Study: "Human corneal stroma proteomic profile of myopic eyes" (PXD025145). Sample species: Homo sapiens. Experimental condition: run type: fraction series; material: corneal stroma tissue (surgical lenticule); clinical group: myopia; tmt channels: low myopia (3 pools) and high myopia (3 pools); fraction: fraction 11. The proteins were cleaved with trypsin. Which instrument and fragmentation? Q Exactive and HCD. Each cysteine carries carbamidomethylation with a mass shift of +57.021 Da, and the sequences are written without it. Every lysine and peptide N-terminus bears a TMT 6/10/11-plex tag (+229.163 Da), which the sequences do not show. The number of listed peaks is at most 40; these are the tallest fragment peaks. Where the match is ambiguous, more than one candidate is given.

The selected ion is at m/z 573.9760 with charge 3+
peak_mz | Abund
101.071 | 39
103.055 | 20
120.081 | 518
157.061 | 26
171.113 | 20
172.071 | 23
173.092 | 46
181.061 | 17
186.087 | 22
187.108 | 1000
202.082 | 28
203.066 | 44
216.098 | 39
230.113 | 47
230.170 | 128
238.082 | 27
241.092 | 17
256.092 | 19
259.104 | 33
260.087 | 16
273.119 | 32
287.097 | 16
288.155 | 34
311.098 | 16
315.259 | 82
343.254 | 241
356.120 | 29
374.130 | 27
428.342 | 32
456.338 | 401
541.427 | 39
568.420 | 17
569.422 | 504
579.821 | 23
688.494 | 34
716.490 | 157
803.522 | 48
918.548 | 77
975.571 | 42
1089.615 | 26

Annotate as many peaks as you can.
y2 (187.108), imm(F) (120.081), b3 (569.422), b2 (456.338), b1 (343.254), b4 (716.490), tag ion (230.170), a1 (315.259), b6 (918.548), b5 (803.522), int(GAT) (230.113), int(AT) (173.092), int(SD) (203.066), b7 (975.571), imm(Q) (101.071), a3 (541.427), int(SQ) (216.098), y3 (288.155), a4 (688.494), int(GNS) (259.104), int(SQG) (273.119), a2 (428.342), int(NS) (202.082), int(SDGN) (374.130), b8 (1089.615), int(GN) (172.071), int(QG) (186.087), int(GNS-H2O) (241.092), int(SDG) (260.087), int(DGN) (287.097)

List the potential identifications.
LLLFSDGNSQGATPA
Probability: 99%

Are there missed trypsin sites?
It has none.

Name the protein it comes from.
Collagen alpha-1(VI) chain (COL6A1, P12109), residues 939 to 953.